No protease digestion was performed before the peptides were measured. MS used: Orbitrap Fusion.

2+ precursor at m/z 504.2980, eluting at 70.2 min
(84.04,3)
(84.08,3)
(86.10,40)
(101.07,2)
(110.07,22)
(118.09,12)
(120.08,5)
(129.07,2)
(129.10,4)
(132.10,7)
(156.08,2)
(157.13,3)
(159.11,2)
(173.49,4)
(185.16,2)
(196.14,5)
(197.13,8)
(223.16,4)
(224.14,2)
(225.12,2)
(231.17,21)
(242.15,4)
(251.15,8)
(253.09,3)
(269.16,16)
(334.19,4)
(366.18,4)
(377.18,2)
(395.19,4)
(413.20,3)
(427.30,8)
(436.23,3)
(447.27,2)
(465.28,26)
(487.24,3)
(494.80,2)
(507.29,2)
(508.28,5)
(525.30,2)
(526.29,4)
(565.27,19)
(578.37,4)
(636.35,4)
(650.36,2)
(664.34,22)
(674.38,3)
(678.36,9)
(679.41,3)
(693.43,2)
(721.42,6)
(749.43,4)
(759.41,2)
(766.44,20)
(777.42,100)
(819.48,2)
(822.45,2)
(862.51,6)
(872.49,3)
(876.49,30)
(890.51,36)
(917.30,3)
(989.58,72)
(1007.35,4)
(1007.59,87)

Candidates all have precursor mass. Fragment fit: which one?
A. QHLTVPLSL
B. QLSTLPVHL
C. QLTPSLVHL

B

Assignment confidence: 0.99
Matched peaks: 84.04 immonium Q-17, 86.10 immonium L/I, 101.07 a1, 110.07 immonium H, 132.10 y1, 224.14 b2-18, 225.12 b2-17, 242.15 b2, 251.15 y2-18, 269.16 y2, 334.19 internal PVH, 413.20 b4-17, 447.27 y4-18, 465.28 y4, 525.30 b5-18, 526.29 b5-17, 578.37 y5, 679.41 y6, 721.42 b7-18, 766.44 y7, 876.49 b8, 1007.59 precursor